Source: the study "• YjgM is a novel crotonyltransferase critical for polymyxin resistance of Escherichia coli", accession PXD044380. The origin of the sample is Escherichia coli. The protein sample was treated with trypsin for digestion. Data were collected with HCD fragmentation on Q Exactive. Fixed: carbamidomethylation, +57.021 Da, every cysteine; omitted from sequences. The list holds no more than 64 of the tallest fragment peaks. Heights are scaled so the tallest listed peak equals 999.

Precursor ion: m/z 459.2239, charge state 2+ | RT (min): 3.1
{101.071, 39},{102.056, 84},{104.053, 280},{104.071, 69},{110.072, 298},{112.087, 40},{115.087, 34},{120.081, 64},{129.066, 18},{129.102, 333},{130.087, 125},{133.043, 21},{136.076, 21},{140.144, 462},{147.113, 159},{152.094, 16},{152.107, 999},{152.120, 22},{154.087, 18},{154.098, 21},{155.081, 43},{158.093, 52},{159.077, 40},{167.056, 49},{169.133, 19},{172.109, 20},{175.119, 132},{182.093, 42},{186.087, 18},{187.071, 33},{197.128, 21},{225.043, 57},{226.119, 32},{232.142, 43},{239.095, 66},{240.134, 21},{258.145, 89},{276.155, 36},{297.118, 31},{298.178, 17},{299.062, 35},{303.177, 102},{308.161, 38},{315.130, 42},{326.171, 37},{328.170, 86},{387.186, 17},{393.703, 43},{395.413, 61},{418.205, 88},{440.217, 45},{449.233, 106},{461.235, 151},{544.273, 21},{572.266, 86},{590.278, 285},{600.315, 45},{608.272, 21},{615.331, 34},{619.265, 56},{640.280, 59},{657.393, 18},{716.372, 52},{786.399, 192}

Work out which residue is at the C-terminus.
The residue is lysine (K).

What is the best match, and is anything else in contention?
MK[+68.0262]EGQEK
How sure: firm

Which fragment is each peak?
129.10,y(1)-H2O
590.28,y(5)
104.05,imm(M)
786.40,y(6)
147.11,y(1)
461.24,y(4)
130.09,y(1)-NH3
258.15,y(2)-H2O
572.27,y(5)-H2O
328.17,b(2)
102.06,imm(E)
393.70,y(6)++
315.13,internal EGQ
101.07,imm(Q)
276.16,y(2)
297.12,internal EGQ-H2O
387.19,y(3)-NH3

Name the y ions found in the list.
y1, y2, y4, y5 and y6.

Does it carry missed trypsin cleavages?
The peptide contains none.

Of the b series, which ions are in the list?
b2.

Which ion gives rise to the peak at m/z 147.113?
You are looking at y(1) at m/z 147.113, which corresponds to the last residue (K), charge 1+.